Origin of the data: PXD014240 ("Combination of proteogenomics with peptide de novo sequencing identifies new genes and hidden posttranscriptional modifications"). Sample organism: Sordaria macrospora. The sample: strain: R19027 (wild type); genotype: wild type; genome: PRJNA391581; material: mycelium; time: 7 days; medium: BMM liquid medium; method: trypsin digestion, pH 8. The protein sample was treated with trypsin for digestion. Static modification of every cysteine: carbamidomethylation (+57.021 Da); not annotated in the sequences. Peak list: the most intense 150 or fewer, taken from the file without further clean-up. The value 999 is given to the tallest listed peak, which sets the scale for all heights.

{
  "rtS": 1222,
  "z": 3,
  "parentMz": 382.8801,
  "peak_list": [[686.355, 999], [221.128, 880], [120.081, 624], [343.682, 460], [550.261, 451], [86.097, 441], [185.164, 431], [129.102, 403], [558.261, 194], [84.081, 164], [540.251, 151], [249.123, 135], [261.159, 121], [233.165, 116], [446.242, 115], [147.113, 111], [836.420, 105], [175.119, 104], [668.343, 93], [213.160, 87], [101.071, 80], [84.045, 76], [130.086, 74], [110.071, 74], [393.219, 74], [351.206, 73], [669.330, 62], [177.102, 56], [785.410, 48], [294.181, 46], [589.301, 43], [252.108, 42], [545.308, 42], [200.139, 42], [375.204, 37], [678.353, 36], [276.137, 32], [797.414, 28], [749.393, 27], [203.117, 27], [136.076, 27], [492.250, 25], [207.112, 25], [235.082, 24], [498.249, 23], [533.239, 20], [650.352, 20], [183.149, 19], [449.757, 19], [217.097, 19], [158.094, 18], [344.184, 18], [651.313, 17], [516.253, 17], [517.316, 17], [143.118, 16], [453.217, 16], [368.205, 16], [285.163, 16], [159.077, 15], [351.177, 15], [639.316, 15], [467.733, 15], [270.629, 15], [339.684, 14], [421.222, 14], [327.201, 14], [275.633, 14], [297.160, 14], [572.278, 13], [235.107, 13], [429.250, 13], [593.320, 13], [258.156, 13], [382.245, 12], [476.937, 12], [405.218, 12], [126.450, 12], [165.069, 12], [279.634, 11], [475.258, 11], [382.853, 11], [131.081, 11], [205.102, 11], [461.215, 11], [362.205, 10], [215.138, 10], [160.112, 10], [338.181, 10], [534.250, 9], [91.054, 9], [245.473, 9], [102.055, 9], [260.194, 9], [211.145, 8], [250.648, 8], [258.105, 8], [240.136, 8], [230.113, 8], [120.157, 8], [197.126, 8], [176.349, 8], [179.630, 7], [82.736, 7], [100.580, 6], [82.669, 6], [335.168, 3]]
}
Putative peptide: TFLVPNRGDK
Match confidence: confident, 99%
Mods: none
Elemental formula: C51H83N15O15
Calculated monoisotopic mass: 1145.6193 Da
Bonds covered: 6 of 9
From protein: RSC complex subunit Rsc7 (SMACR_02795, A0A8S9A1W3)
Precursor neutral mass: 1145.618 Da
Annotation: y6 = 686.355; a2 = 221.128; F immonium = 120.081; y6++ = 343.682; L/I immonium = 86.097; LV-CO internal = 185.164; y1-H2O = 129.102; K-NH3 immonium = 84.081; PNRGD internal = 540.251; b2 = 249.123; FL internal = 261.159; FL-CO internal = 233.165; y1 = 147.113; y6-H2O = 668.343; LV internal = 213.160; y1-NH3 = 130.086; y7++ = 393.219; y6-NH3 = 669.330; y7 = 785.410; y5 = 589.301; b9-NH3++ = 492.250; y8++ = 449.757; y6++ isotope = 344.184; PNR internal = 368.205; y5-NH3 = 572.278; y4 = 475.258; b3 = 362.205; VP internal = 197.126; y6-NH3++ = 335.168